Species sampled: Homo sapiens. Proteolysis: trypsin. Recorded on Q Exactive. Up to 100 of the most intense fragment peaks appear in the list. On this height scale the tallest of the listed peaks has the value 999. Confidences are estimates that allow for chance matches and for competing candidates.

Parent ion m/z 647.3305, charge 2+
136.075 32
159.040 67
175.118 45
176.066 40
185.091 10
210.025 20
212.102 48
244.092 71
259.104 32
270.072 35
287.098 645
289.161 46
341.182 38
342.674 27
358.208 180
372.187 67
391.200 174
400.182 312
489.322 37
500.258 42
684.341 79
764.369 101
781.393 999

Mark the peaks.
ion	m/z
y1 +R	175.118
y2 +N	289.161
y4 +PN	500.258
y6 +PS	684.341
y6++	342.674
y7 +P	781.393
y7++	391.200
b1 +[Carbamyl]-D	159.040
b2 +Q	287.098
b3 +L	400.182
y7-NH3	764.369
b2-NH3	270.072
a2	259.104
a3	372.187
PS internal	185.091
PN internal	212.102

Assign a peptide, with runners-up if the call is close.
[Carbamyl]-DQLLPPSPNNR
Match confidence: 90%
Lower-ranked matches: nothing close

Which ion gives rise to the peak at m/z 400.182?
That peak, m/z 400.182, is b3: the first 3 residues (DQL), charge 1+.

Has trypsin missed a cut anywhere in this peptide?
No, none.

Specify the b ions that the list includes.
b1, b2 and b3.

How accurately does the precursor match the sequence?
Computed m/z 647.3309, giving -0.7 ppm error.